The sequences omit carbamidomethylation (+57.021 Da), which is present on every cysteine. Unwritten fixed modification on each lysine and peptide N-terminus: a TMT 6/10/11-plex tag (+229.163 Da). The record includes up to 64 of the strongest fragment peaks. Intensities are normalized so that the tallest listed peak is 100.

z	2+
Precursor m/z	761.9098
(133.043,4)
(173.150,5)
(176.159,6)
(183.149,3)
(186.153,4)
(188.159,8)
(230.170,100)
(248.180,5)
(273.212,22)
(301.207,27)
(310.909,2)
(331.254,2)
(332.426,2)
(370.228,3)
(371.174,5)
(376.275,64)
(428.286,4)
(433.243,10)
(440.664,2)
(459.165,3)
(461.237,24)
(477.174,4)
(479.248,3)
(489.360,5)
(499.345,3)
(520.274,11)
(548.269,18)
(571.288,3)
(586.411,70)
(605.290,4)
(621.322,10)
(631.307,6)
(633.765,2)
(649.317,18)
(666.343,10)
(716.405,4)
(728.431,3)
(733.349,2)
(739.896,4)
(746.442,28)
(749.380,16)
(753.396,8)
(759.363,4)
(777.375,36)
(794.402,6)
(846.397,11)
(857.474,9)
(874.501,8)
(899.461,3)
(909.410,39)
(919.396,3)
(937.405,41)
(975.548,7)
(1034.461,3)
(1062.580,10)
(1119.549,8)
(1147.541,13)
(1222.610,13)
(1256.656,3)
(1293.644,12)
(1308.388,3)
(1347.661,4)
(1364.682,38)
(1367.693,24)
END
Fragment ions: 376.275 y1 +K, 489.360 y2 +I, 586.411 y3 +P, 746.442 y4 +C, 874.501 y5 +Q, 975.548 y6 +T, 1062.580 y7 +S, 1222.610 y8 +C, 301.207 b1 +A, 461.237 b2 +C, 548.269 b3 +S, 649.317 b4 +T, 777.375 b5 +Q, 937.405 b6 +C, 1034.461 b7 +P, 1147.541 b8 +I, 728.431 y4-H2O, 857.474 y5-NH3, 631.307 b4-H2O, 759.363 b5-H2O, 919.396 b6-H2O, 273.212 a1, 433.243 a2, 520.274 a3, 621.322 a4, 749.380 a5, 909.410 a6, 1119.549 a8, 753.396 precursor-NH3++, 371.174 CPI internal, 477.174 CSTQ internal, 133.043 Imm-C(cam), 230.170 whole tag
Leading candidate: ACSTQCPIK
Confidence: 99%
Could also be: -
PTMs: only the fixed ones; Matched intensity: 77%; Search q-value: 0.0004; Residues whose order the peaks leave open: none

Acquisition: For digestion, trypsin was used. The data come from Orbitrap Fusion Lumos.